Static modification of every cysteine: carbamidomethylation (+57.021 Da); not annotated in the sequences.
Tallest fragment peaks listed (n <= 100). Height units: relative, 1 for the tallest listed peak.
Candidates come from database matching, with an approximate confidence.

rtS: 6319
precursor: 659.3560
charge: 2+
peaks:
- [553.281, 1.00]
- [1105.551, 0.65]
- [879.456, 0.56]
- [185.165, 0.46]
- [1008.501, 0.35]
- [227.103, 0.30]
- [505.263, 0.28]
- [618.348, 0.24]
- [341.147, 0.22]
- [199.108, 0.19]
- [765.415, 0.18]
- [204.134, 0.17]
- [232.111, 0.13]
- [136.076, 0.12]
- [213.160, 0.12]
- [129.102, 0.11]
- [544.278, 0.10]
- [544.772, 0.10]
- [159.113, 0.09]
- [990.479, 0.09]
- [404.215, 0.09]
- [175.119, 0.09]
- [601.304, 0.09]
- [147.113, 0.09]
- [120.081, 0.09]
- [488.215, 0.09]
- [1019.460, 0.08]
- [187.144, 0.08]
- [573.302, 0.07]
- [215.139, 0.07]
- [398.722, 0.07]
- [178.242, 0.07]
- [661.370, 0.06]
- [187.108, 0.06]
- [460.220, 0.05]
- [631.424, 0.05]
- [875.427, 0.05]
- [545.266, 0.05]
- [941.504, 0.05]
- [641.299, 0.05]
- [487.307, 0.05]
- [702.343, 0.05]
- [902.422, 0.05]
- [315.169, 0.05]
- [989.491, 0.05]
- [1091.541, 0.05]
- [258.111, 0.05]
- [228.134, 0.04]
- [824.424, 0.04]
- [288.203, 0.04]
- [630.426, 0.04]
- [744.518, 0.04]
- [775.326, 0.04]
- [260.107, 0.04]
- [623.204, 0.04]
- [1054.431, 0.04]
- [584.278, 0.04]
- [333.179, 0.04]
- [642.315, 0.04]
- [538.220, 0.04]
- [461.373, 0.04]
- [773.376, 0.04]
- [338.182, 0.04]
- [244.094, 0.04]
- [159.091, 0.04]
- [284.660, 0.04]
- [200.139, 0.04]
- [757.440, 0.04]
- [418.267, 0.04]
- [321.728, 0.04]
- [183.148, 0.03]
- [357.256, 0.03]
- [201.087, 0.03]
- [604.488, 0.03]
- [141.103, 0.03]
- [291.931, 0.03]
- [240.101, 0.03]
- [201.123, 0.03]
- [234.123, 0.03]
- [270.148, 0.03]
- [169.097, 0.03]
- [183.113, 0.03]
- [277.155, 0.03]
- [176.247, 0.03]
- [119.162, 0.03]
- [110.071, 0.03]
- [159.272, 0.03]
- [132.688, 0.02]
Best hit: LVPENFLTAEGK
How sure: near certain
PTMs: none
Matched intensity: 69%
Bonds covered: 10 of 11
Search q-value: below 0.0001
Protein: Laminin-like protein epi-1 (epi-1, Q21313)
Residues: 1729-1740
Neutral mass: 1316.697 Da
Order not fixed by the main ion series: L1-V2
Labelled peaks: 553.281 is y10^2 | 1105.551 is y10 | 879.456 is y8 | 185.165 is a2 | 1008.501 is y9 | 227.103 is int. PE | 505.263 is y5 | 618.348 is y6 | 341.147 is int. PEN | 199.108 is int. PE-28 | 765.415 is y7 | 204.134 is y2 | 213.160 is b2 | 129.102 is y1-18 | 544.278 is y10-18^2 | 544.772 is y10-17^2 | 990.479 is y9-18 | 404.215 is y4 | 147.113 is y1 | 120.081 is immonium F | 488.215 is int. PENF | 187.144 is int. LT-28 | 215.139 is int. LT | 187.108 is y2-17 | 702.343 is int. PENFLT | 315.169 is y3-18 | 258.111 is int. AEG | 333.179 is y3 | 244.094 is int. EN | 201.087 is int. AE

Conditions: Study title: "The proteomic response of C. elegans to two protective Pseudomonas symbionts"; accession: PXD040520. Organism of origin: Caenorhabditis elegans. Conditions of this sample: material: whole body; genotype: wild type; treatment: Escherichia coli OP50 (control); time: 12 h post L4 (young adult); medium: peptone-free medium plates. Protease for the digest: trypsin. The spectra come from Orbitrap Fusion Lumos, and fragmentation was by HCD.